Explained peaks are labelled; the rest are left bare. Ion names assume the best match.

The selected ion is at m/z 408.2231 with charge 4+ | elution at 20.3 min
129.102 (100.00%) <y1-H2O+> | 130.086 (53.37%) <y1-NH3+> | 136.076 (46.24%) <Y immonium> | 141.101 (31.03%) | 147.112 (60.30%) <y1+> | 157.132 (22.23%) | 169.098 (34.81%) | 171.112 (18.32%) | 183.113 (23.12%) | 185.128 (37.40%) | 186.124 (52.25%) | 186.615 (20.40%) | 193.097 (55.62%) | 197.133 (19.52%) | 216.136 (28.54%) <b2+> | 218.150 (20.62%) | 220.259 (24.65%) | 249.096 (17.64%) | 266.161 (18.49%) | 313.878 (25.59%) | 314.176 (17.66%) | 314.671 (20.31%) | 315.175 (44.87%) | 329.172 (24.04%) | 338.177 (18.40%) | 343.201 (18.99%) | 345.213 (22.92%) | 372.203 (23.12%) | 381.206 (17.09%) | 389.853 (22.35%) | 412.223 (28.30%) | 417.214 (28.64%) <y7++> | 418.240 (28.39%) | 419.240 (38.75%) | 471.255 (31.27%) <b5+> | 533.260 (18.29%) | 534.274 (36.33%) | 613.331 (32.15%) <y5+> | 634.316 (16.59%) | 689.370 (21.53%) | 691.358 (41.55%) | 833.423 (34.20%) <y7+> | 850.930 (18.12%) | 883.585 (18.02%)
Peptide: SKSPALNVGYNSHKK
Probability correct: 0.90
Molecular formula: C71H116N22O22
Mass error: -0.1 ppm
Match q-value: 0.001
Protein: Small ribosomal subunit protein uS12 (rpsL, P0A4A7)
Observed mass: 1628.863 Da
Residues the ladder does not order: S1-K2, S3-A5, L6-V8, G9-Y10, N11-K14

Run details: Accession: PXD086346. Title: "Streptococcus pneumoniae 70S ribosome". The material is from Streptococcus pneumoniae TIGR4. Experimental condition: strain: TIGR4; material: purified 70S ribosome; genotype: wild type; extract: in-gel trypsin digest, three gel slices. Cleaved with trypsin. Source instrument: Q Exactive HF.